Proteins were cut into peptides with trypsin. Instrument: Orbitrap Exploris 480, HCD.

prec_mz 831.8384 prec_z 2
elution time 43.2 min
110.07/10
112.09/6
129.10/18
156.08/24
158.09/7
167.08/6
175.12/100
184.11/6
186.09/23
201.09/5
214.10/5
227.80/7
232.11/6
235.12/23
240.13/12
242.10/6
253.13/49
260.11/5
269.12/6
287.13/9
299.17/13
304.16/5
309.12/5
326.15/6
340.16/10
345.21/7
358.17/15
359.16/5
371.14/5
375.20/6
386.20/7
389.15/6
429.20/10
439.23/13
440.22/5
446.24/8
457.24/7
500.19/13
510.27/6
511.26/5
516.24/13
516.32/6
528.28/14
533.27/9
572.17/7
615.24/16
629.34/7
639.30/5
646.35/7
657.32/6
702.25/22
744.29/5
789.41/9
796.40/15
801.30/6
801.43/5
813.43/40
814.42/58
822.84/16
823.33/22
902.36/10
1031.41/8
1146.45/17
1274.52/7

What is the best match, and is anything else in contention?
- QMEKDETVSDC[Carbamidomethyl]SPH (99%)

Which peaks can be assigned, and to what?
  156.08 y1+
  253.13 y2+
  340.16 y3+
  500.19 y4+
  702.25 y6+
  902.36 y8+
  1031.41 y9+
  1146.45 y10+
  1274.52 y11+
  260.11 b2+
  389.15 b3+
  235.12 y2-H2O+
  242.10 b2-H2O+
  371.14 b3-H2O+
  744.29 b6-NH3+
  232.11 a2+
  822.84 prec-H2O++
  823.33 prec-NH3++
  110.07 H immonium

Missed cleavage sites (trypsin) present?
Missed sites: 1, after K4.